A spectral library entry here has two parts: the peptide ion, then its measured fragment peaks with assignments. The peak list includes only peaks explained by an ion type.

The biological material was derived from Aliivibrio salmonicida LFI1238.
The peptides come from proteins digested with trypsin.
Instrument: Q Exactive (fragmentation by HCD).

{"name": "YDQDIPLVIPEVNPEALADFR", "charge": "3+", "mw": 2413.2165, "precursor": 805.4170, "peak_mz": [175.12,183.15,199.11,201.12,211.14,212.10,227.10,229.12,244.09,251.10,279.10,298.14,305.16,310.21,322.19,326.17,340.19,357.18,359.12,407.16,423.30,437.21,439.25,440.21,459.74,472.20,508.25,522.18,597.29,607.27,621.34,635.27,679.34,692.37,732.32,821.41,845.40,918.47,944.47,1015.48,1032.51,1057.56,1131.58,1260.62,1357.68,1470.76], "ab": [13,24,29,8,49,5,67,7,18,6,12,9,5,56,100,27,7,7,18,8,15,5,5,23,11,6,9,29,5,9,8,17,12,21,7,9,7,84,17,5,31,5,18,8,60,4], "assignment": ["y1","IP-CO internal","PE-CO internal","DI-CO internal","IP internal","NP internal","PE internal","DI internal","DQ internal","a2","b2","PEA internal","y2-NH3","PLV internal","y2","DIP internal","IPE internal","QDI internal","DQD internal","b3","IPLV internal","y3","DIPL internal","PEVN internal","y8++","DQDI internal","y4","b4","PEALAD internal","a5","y5","b5","y12++","y6","b6","y7","b7","y8","b8","y9-NH3","y9","b9","y10","y11","y12","y13"]}
Probability: 0.99

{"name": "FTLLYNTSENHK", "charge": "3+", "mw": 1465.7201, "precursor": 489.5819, "peak_mz": [102.06,110.07,120.08,129.10,130.09,136.08,147.11,187.14,197.13,199.18,215.14,216.10,221.13,227.18,231.11,249.12,249.16,252.11,266.16,277.15,278.11,284.17,328.22,344.20,349.17,398.21,487.72,496.73,527.26,553.27,614.29,715.34,811.37,812.35,829.38,974.43,975.42,992.44,1105.52], "ab": [3,9,100,12,6,40,9,17,4,19,15,2,24,8,11,9,10,2,3,3,3,5,3,6,2,4,2,4,2,2,7,7,2,3,10,2,4,9,2], "assignment": ["Imm-E","Imm-H","Imm-F","y1-H2O","y1-NH3","Imm-Y","y1","TL-CO internal","TL-H2O internal","LL-CO internal","TL internal","NT internal","a2","LL internal","b2-H2O","b2","LY-CO internal","NH internal","y2-H2O","LY internal","YN internal","y2","TLL internal","b3-H2O","y6-H2O++","y3","y8-H2O++","y8++","y4","y9++","y5","y6","y7-H2O","y7-NH3","y7","y8-H2O","y8-NH3","y8","y9"]}
Probability: 0.99